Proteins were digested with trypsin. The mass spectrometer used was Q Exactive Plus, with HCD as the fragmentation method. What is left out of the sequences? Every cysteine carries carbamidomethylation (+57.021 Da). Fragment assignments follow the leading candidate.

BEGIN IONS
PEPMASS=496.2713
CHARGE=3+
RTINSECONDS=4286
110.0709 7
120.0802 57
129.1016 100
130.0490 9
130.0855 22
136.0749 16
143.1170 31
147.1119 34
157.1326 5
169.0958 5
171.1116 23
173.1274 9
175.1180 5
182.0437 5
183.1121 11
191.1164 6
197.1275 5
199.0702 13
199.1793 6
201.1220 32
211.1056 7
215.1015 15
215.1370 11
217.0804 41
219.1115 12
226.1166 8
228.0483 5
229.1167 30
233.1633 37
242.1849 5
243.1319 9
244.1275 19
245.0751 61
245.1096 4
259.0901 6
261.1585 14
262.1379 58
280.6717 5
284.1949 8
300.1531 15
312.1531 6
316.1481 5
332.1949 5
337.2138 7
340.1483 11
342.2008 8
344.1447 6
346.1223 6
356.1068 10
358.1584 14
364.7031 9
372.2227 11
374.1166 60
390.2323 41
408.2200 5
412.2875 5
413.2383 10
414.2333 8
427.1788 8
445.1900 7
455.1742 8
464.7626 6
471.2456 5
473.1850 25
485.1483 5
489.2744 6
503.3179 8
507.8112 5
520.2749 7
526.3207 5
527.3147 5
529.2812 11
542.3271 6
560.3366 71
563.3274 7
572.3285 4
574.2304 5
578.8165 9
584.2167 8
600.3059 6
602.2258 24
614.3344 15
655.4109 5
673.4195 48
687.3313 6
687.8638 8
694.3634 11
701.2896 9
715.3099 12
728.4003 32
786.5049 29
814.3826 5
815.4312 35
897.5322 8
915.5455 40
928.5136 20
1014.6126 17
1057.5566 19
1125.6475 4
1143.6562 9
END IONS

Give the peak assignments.
147.1119 y_1 +K
262.1379 y_2 +D
390.2323 y_3 +K
503.3179 y_4 +I
560.3366 y_5 +G
280.6717 y_5^2
673.4195 y_6 +I
337.2138 y_6^2
786.5049 y_7 +I
915.5455 y_8 +E
1014.6126 y_9 +V
507.8112 y_9^2
1143.6562 y_10 +E
572.3285 y_10^2
694.3634 y_12^2 +N(+0.98)E
215.1015 b_2 +VN(+0.98)
344.1447 b_3 +E
473.1850 b_4 +E
701.2896 b_6 +VE
814.3826 b_7 +I
129.1016 y_1-H2O
130.0855 y_1-NH3
244.1275 y_2-H2O
245.1096 y_2-NH3
372.2227 y_3-H2O
542.3271 y_5-H2O
655.4109 y_6-H2O
897.5322 y_8-H2O
1125.6475 y_10-H2O
563.3274 y_10-H2O^2
455.1742 b_4-H2O
316.1481 a_3
445.1900 a_4
284.1949 int(IIG)
340.1483 int(EEV-H2O)
342.2008 int(VEI)
356.1068 int(N(+0.98)EE-H2O)
358.1584 int(EEV)
374.1166 int(N(+0.98)EE)
412.2875 int(IGIK)
413.2383 int(EIIG)
414.2333 int(GIKD)
471.2456 int(EVEI)

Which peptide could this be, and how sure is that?
VN(+0.98)EEVEIIGIKDK
Reliability: 99%
Other contenders: none

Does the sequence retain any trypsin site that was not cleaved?
The count is 1, after K11.

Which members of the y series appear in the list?
y1, y2, y3, y4, y5, y6, y7, y8, y9, y10 and y12.